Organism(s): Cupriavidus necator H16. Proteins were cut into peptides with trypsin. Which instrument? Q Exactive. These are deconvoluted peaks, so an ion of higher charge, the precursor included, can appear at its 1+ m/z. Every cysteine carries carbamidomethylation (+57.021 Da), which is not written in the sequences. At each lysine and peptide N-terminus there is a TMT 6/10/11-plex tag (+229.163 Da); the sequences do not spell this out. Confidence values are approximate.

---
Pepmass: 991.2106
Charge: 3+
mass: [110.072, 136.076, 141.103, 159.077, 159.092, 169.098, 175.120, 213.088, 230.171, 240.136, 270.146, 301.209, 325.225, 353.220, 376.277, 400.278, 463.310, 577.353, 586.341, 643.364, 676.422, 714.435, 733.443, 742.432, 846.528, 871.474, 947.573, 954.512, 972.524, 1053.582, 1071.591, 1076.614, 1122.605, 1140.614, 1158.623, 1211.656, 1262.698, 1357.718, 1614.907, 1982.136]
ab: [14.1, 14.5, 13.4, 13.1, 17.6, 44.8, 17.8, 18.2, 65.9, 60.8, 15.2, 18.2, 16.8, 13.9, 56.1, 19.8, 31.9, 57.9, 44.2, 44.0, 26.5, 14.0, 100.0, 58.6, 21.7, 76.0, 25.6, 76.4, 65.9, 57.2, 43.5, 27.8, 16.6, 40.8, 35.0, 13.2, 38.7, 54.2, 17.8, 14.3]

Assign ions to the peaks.
y1 +K = 376.28 | y2 +S = 463.31 | y3 +N = 577.35 | y4 +V = 676.42 | y5 +G = 733.44 | y6 +L = 846.53 | y7 +T = 947.57 | y8 +E = 1076.61 | y9 +W = 1262.70 | y13 = 1614.91 | b1 +A = 301.21 | b2 +V = 400.28 | b4 +AD = 586.34 | b5 +G = 643.36 | b6 +V = 742.43 | b7 +E = 871.47 | b8 +T = 972.52 | b9 +V = 1071.59 | b10 +S = 1158.62 | b12 +AQ = 1357.72 | b8-H2O = 954.51 | b9-H2O = 1053.58 | b10-H2O = 1140.61 | b11-H2O = 1211.66 | a6 = 714.44 | int. PA-CO = 141.10 | int. SA = 159.08 | int. PA = 169.10 | int. PAA = 240.14 | int. PAAI = 353.22 | Imm-W = 159.09 | tag ion = 230.17

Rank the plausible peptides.
AVADGVETVSAQPAAIWETLGVNSK
Est. probability: 0.99